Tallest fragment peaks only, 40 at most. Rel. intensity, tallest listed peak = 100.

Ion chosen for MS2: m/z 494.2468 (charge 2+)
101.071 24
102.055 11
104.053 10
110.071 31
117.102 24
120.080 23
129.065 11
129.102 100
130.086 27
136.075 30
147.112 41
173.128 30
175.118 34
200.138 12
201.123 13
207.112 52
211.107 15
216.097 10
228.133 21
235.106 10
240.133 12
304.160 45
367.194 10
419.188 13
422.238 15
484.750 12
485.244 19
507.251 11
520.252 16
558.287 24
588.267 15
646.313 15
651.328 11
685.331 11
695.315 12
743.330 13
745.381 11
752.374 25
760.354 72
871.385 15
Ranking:
  VQNNLDER (99%)
Elemental formula: C39H66N14O16 | Calculated monoisotopic mass: 986.4781 Da | Precursor error: +0.9 ppm | Source protein: Pyruvate carboxylase (LOC116302224, A0A6P8IKJ8) | Location: 937-944 | Peptide ends: one end was not made by the enzyme | Order taken from the database: V1-Q2, N4-L5
Identified fragments: 760.354 (y6); 304.160 (y2); 175.118 (y1); 101.071 (immonium Q); 228.133 (b2); 485.244 (parent-H2O++); 646.313 (y5); 211.107 (b2-NH3); 871.385 (y7-NH3); 419.188 (y3); 743.330 (y6-NH3); 200.138 (a2); 102.055 (immonium E)

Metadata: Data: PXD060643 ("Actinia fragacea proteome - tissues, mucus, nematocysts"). Origin (species): Actinia fragacea. Digestion protease: trypsin. MS instrument: Q Exactive HF.